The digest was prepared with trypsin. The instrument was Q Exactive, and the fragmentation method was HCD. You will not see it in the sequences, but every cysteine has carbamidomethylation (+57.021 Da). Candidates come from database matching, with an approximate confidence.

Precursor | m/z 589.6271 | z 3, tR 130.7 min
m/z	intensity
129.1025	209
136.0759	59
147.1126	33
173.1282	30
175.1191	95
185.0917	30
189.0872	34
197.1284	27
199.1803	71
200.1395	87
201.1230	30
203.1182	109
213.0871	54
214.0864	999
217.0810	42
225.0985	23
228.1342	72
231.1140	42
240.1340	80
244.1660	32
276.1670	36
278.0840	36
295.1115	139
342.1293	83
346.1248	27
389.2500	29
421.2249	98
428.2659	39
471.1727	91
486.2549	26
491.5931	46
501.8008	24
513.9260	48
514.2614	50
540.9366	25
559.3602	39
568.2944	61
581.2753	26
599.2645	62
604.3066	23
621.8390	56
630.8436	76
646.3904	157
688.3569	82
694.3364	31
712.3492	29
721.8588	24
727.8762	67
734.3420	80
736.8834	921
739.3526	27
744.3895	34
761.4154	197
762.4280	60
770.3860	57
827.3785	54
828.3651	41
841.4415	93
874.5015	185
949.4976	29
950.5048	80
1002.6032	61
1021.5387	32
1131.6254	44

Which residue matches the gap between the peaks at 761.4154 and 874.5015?
For a gap of 113.0861, the match is leucine or isoleucine (L/I), with residue mass 113.0841.

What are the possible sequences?
- FM(+15.99)PDEEKLDSGLITR (99%)

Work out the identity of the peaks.
m/z 175.1191: y1
m/z 231.1140: b2-CH4SO
m/z 276.1670: y2
m/z 295.1115: b2
m/z 342.1293: int PDE
m/z 389.2500: y3
m/z 471.1727: int PDEE
m/z 486.2549: int EKLD
m/z 491.5931: y13+++
m/z 501.8008: y9++
m/z 559.3602: y5
m/z 568.2944: precursor-CH4SO+++
m/z 599.2645: int PDEEK
m/z 621.8390: y11-H2O++
m/z 630.8436: y11++
m/z 646.3904: y6
m/z 688.3569: y12++
m/z 712.3492: int PDEEKL
m/z 727.8762: y13-H2O++
m/z 736.8834: y13++
m/z 744.3895: y7-NH3
m/z 761.4154: y7
m/z 874.5015: y8
m/z 1002.6032: y9